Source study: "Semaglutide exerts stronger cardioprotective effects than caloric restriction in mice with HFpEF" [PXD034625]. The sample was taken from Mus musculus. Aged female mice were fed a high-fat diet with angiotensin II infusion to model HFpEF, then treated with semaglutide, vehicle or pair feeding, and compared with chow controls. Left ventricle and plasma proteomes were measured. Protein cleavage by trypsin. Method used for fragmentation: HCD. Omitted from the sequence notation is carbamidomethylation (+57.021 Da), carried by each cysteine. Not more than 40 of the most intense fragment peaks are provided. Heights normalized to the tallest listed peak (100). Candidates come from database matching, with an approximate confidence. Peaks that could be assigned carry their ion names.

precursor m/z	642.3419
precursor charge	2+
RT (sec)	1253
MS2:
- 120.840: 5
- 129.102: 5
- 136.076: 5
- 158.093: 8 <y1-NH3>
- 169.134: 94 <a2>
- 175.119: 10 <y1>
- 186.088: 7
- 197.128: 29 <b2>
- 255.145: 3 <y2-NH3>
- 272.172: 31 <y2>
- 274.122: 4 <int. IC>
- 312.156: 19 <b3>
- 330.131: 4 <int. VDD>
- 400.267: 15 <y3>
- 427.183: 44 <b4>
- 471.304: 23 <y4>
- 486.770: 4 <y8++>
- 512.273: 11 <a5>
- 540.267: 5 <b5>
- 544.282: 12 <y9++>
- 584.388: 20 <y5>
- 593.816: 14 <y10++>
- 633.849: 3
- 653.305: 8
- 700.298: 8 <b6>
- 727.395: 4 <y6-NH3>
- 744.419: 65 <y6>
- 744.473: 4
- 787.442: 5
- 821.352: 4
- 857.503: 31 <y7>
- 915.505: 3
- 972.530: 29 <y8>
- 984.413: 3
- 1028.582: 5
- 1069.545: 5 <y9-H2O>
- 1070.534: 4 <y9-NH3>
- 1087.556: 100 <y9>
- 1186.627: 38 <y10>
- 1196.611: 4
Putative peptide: PVDDICIAKPR
Certainty: 99%
Runners-up: none
Monoisotopic mass: 1282.6704 Da
Error: -0.9 ppm
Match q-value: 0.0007
Taxon: Mus musculus
Residues whose order the peaks leave open: none